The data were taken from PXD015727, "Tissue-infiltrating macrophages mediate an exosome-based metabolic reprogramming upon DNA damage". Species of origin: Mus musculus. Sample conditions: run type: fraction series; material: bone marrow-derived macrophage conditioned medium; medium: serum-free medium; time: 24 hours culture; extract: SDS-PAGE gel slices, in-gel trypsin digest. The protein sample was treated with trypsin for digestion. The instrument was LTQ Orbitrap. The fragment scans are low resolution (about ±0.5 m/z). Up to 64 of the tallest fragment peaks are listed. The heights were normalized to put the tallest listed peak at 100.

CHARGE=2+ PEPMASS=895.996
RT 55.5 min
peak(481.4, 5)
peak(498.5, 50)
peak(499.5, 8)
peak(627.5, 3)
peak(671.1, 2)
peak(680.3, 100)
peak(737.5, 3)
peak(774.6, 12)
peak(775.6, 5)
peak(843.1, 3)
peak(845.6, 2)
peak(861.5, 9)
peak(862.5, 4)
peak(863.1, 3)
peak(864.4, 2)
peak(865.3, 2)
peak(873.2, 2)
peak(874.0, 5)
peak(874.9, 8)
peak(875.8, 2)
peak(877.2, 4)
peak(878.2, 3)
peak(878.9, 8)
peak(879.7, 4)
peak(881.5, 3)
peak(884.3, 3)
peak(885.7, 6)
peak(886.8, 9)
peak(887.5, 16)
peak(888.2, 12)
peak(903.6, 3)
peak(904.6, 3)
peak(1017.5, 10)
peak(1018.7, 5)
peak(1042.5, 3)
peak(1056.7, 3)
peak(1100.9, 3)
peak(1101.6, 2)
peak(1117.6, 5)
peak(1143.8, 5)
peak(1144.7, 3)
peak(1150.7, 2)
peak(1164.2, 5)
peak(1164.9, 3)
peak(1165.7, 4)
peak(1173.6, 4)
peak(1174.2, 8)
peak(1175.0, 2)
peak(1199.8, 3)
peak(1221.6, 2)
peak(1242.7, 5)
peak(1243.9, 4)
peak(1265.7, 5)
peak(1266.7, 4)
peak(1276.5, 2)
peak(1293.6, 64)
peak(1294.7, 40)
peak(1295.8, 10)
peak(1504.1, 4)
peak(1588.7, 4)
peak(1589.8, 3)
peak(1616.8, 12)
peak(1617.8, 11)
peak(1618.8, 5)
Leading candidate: GFLDVVTREFEPLLR (prob. 99%)
Mods: none
Molecular formula: C83H131N21O23
Bond coverage: 7 of 14
Residues whose order the peaks leave open: G1-L3, V5-R8, P12-L14
Identified fragments:
* 481.4 = y4-NH3+
* 498.5 = y4+
* 499.5 = y4+ isotope
* 627.5 = y5+
* 680.3 = y11++
* 737.5 = y12++
* 774.6 = y6+
* 775.6 = y6+ isotope
* 886.8 = prec-H2O++
* 903.6 = y7+
* 1017.5 = b9+
* 1018.7 = b9+ isotope
* 1042.5 = y8-NH3+
* 1242.7 = y10-NH3+
* 1243.9 = y10-NH3+ isotope
* 1265.7 = a11+
* 1276.5 = b11-NH3+
* 1293.6 = b11+
* 1294.7 = b11+ isotope
* 1616.8 = b14+
* 1617.8 = b14+ isotope